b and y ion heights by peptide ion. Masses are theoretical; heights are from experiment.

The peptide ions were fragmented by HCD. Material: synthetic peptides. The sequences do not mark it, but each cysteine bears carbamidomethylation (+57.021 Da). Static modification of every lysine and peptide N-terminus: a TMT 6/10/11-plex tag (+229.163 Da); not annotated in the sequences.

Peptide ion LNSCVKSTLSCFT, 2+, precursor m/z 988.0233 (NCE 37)
m/z:120.066; I:2; ann:y1 | m/z:267.134; I:10; ann:y2 | m/z:343.254; I:58; ann:b1 | m/z:427.165; I:4; ann:y3 | m/z:457.297; I:34; ann:b2 |
m/z:544.329; I:16; ann:b3 | m/z:580.847; I:50; ann:b6²⁺ | m/z:624.363; I:37; ann:b7²⁺ | m/z:674.887; I:100; ann:b8²⁺ | m/z:704.360; I:30; ann:b4 |
m/z:731.429; I:61; ann:b9²⁺ | m/z:774.945; I:65; ann:b10²⁺ | m/z:803.428; I:24; ann:b5 | m/z:854.960; I:56; ann:b11²⁺ | m/z:928.494; I:24; ann:b12²⁺ |
m/z:1160.686; I:9; ann:b6 | m/z:1172.618; I:16; ann:y8 | m/z:1247.718; I:5; ann:b7 | m/z:1271.687; I:5; ann:y9 | m/z:1348.766; I:5; ann:b8 |
m/z:1632.792; I:6; ann:y12

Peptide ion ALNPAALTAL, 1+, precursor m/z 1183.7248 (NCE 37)
m/z:301.207; I:64; ann:b1 | m/z:414.291; I:55; ann:b2 | m/z:528.334; I:100; ann:b3 | m/z:625.387; I:17; ann:b4 | m/z:656.398; I:1; ann:y7 |
m/z:696.424; I:41; ann:b5 | m/z:767.461; I:35; ann:b6 | m/z:880.545; I:10; ann:b7 | m/z:981.593; I:4; ann:b8

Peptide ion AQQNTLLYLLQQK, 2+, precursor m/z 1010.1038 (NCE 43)
m/z:301.207; I:96; ann:b1 | m/z:376.276; I:79; ann:y1 | m/z:429.266; I:85; ann:b2 | m/z:504.334; I:59; ann:y2 | m/z:557.324; I:55; ann:b3 |
m/z:632.393; I:44; ann:y3 | m/z:671.367; I:57; ann:b4 | m/z:745.477; I:39; ann:y4 | m/z:772.415; I:86; ann:b5 | m/z:858.561; I:26; ann:y5 |
m/z:885.499; I:100; ann:b6 | m/z:998.583; I:79; ann:b7 | m/z:1021.624; I:25; ann:y6 | m/z:1134.708; I:12; ann:y7 | m/z:1161.646; I:39; ann:b8 |
m/z:1247.792; I:5; ann:y8 | m/z:1274.731; I:18; ann:b9

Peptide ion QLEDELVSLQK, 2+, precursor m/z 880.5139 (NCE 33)
m/z:358.229; I:93; ann:b1 | m/z:376.276; I:88; ann:y1 | m/z:471.313; I:43; ann:b2 | m/z:504.334; I:56; ann:y2 | m/z:600.355; I:45; ann:b3 |
m/z:617.418; I:28; ann:y3 | m/z:704.450; I:100; ann:y4 | m/z:715.382; I:96; ann:b4 | m/z:803.519; I:42; ann:y5 | m/z:844.425; I:62; ann:b5 |
m/z:916.603; I:28; ann:y6 | m/z:957.509; I:54; ann:b6 | m/z:1045.646; I:49; ann:y7 | m/z:1056.578; I:67; ann:b7 | m/z:1143.609; I:25; ann:b8 |
m/z:1160.672; I:32; ann:y8 | m/z:1256.694; I:9; ann:b9 | m/z:1289.715; I:20; ann:y9 | m/z:1402.799; I:35; ann:y10